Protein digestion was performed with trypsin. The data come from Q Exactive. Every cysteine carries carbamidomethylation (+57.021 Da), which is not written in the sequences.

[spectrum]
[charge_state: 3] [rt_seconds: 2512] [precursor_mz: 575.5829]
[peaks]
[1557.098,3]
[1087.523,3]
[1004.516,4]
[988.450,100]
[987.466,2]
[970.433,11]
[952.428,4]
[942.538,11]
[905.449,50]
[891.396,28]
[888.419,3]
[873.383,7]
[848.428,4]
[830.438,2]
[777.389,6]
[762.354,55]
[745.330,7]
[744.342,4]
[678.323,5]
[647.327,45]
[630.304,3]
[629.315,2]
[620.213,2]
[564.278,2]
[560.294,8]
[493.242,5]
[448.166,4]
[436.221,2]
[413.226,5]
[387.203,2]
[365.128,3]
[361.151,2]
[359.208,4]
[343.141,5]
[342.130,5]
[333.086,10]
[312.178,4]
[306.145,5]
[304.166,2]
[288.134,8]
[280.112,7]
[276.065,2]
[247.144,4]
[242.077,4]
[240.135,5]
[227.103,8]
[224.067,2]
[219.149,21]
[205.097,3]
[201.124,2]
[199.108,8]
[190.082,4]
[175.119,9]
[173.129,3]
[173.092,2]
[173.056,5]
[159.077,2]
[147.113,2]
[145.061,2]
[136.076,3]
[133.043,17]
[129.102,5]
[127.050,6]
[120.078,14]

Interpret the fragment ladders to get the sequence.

Neutral mass 1723.727 Da (precursor m/z 575.5829, 3+).

In the y series, reading runs from the C-terminus and begins at water plus a proton (19.018):
y1 175.119: +156.101 = R
y2 312.178: +137.059 = H
y3 413.226: +101.048 = T
y4 560.294: +147.068 = F
y5 647.327: +87.033 = S
y6 762.354: +115.027 = a gap consistent with D
y7 891.396: +129.042 = E
y8 988.450: +97.054 = P
y9 1087.523: +99.073 = V
End of the y ladder to MH+: 637.21 = residues not identified by this step

In the b series, reading runs from the N-terminus and begins at a proton (1.007):
b2 173.056: +172.049 = possibly D + G (order not shown)
b3 333.086: +160.030 = C(+57.02)

Given the precursor mass, the b ion at 333.086 and the y ion at 1087.523 break bonds that are 305.13 apart: residues not identified by this step

Partial sequence: <172.049>C<305.13>VPE<115.027>SFTHR.

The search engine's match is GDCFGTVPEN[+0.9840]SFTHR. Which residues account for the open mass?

- GD: calculated 172.048, observed 172.049
- FGT: calculated 305.138, observed 305.13
- N[+0.9840]: calculated 115.027, observed 115.027
Whole peptide: calculated 1723.726 Da, measured 1723.727.

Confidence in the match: confident, 99%
Interpreted peaks: 988.450 -> y8 | 762.354 -> y6 | 647.327 -> y5 | 891.396 -> y7 | 133.043 -> imm(C(cam)) | 970.433 -> y8-H2O | 333.086 -> b3 | 175.119 -> y1 | 199.108 -> internal PE-CO | 227.103 -> internal PE | 560.294 -> y4 | 288.134 -> internal FGT-H2O | 873.383 -> y7-H2O | 745.330 -> y6-NH3 | 413.226 -> y3 | 173.056 -> b2 | 306.145 -> internal FGT | 342.130 -> internal PEN[+0.9840] | 312.178 -> y2 | 744.342 -> y6-H2O | 365.128 -> internal CFG | 173.129 -> internal TV-CO | 1087.523 -> y9 | 205.097 -> internal FG | 630.304 -> y5-NH3 | 201.124 -> internal TV | 620.213 -> b6-H2O | 145.061 -> a2 | 276.065 -> internal DC | 159.077 -> internal GT | 629.315 -> y5-H2O